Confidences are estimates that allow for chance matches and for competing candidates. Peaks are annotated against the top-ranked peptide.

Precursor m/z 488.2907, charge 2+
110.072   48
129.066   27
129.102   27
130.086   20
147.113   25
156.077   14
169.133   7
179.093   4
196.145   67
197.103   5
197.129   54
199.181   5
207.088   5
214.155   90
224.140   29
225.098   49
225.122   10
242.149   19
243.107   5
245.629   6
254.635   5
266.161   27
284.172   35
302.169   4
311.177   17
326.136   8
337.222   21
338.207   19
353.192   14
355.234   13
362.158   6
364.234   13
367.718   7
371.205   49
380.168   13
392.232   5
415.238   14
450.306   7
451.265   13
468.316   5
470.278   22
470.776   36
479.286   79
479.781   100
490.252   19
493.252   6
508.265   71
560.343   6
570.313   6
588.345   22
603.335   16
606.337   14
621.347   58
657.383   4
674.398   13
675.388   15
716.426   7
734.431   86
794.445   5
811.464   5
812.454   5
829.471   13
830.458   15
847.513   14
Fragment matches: y1 (147.113); y2 (284.172); y3 (371.205); y4 (508.265); y4++ (254.635); y5 (621.347); y5++ (311.177); y6 (734.431); y6++ (367.718); y7 (847.513); b2 (242.149); b3 (355.234); b4 (468.316); b7 (829.471); b7++ (415.238); y1-H2O (129.102); y1-NH3 (130.086); y2-H2O (266.161); y3-H2O (353.192); y4-H2O (490.252); y4-H2O++ (245.629); y5-H2O (603.335); y5-H2O++ (302.169); y6-H2O (716.426); b2-H2O (224.140); b2-NH3 (225.122); b3-H2O (337.222); b3-NH3 (338.207); b4-H2O (450.306); b5-NH3 (588.345); b6-H2O (674.398); b6-NH3 (675.388); b7-H2O (811.464); a2 (214.155); prec-H2O++ (479.286); prec-NH3++ (479.781); internal-HS-CO (197.103); internal-HS-H2O (207.088); internal-HS (225.098); internal-HSH (362.158); internal-LLH (364.234); internal-LLHS (451.265); immonium H (110.072)
Proposed sequence: QILLHSHK - 99%
Mods: none
Formula: C44H74N14O11
Monoisotopic mass: 974.5661 Da
Matched intensity: 77%
Bond coverage: 7 of 7
From protein: Cytosolic non-specific dipeptidase (CNDP2, Q96KP4)
Residues: 294-301
Taxon: Homo sapiens
Precursor neutral mass: 974.567 Da
Order not shown by the fragments: none

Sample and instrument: This one is from Homo sapiens. Acquired with HCD fragmentation.